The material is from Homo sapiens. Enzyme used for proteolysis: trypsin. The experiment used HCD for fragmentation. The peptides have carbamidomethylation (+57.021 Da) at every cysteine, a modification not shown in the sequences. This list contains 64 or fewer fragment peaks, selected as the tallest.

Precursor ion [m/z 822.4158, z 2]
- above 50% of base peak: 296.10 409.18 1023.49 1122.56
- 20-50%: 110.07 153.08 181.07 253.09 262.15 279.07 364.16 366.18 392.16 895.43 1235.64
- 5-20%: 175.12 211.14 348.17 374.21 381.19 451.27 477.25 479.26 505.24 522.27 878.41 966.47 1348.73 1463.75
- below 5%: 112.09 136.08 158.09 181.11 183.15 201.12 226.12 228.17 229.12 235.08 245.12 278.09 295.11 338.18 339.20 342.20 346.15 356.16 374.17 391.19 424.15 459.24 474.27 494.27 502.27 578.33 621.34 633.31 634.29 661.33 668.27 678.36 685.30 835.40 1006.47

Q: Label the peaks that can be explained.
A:
110.07	H immonium
112.09	R-NH3 immonium
136.08	Y immonium
153.08	a1
158.09	y1-NH3
175.12	y1
181.07	b1
183.15	PL-CO internal
201.12	DL-CO internal
211.14	PL internal
226.12	GAP internal
229.12	DL internal
245.12	y2-NH3
262.15	y2
278.09	b2-H2O
295.11	YM internal
296.10	b2
339.20	GAPL internal
342.20	DLL internal
374.17	y3-NH3
374.21	PLY internal
381.19	a3
391.19	y3
409.18	b3
424.15	YME internal
494.27	a4
522.27	b4
621.34	b5
634.29	PLYME internal
668.27	y5-NH3
678.36	b6
685.30	y5
878.41	y7-NH3
895.43	y7
966.47	y8
1006.47	y9-NH3
1023.49	y9
1122.56	y10
1235.64	y11
1348.73	y12
1463.75	y13

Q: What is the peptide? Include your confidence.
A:
1. [Carbamyl]-HDLLVGAPLYMESR (confidence 99%)